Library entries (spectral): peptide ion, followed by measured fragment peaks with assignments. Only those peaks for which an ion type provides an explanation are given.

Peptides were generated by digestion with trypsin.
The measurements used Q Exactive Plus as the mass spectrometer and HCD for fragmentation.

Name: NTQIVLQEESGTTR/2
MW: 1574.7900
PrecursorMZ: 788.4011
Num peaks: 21
175.119 181 y1
188.102 213 a2
198.086 110 b2-H2O
214.155 188 internal QI-CO
216.098 293 b2
230.113 210 internal TQ
242.149 205 internal QI
326.144 310 b3-H2O
341.216 58 internal QIV
344.157 650 b3
439.231 69 b4-H2O
457.241 379 b4
521.269 267 y5
556.312 48 b5
650.312 211 y6
779.353 416 y7
889.395 77 y8-H2O
907.411 423 y8
1020.492 833 y9
1119.560 999 y10
1232.646 308 y11
Estimated confidence: secure

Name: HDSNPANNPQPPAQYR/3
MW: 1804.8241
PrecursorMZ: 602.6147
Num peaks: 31
127.050 17 b2 2+
141.102 23 internal PA-CO
169.098 59 internal PA
175.119 95 y1
198.125 36 internal PQ-CO
212.103 30 internal NP
226.119 389 internal PQ
229.094 20 internal NN
253.094 247 b2
266.150 21 internal PPA
276.114 35 b5 2+
283.140 65 internal NPA
297.155 35 internal PAQ
317.669 35 y5 2+
338.181 27 y2
366.194 134 y6 2+
394.210 20 internal QPPA
425.676 37 b8 2+
436.158 65 b4-H2O
454.168 415 b4
478.757 21 y8 2+
617.303 24 y5-NH3
622.259 95 b6
634.331 195 y5
714.357 112 y6-NH3
731.384 999 y6
736.303 124 b7
833.317 66 b8-NH3
842.414 30 y7-NH3
850.341 95 b8
956.499 133 y8
Estimated confidence: secure

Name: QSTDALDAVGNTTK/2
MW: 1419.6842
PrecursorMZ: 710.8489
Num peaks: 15
101.071 999 a1
129.102 724 y1-H2O
130.086 436 y1-NH3
147.112 745 y1
188.103 149 a2
198.087 200 b2-H2O
199.071 220 b2-NH3
216.097 415 b2
248.160 174 y2
349.207 175 y3
375.151 132 internal STDA
415.145 478 b4-NH3
520.274 149 y5
690.382 291 y7
805.395 156 y8
Estimated confidence: secure

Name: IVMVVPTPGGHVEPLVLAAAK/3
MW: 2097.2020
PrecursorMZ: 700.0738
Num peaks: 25
147.113 206 y1
185.165 958 a2
200.139 109 y2-H2O
201.123 43 y2-NH3
212.103 55 internal PGG
213.160 999 b2
214.119 70 internal AAA
218.150 191 y2
256.165 45 internal LAA
289.186 159 y3
298.176 43 internal VPT
310.212 48 internal PLV
330.184 208 internal VMV
344.200 303 b3
349.161 122 internal PGGH
360.225 110 y4
415.273 49 a4
443.268 81 b4
448.228 74 internal PGGHV
473.308 46 y5
577.272 64 internal PGGHVE
679.896 57 y14 2+
680.395 60 y14 2+ isotope
782.515 79 y8
911.553 47 y9
Estimated confidence: secure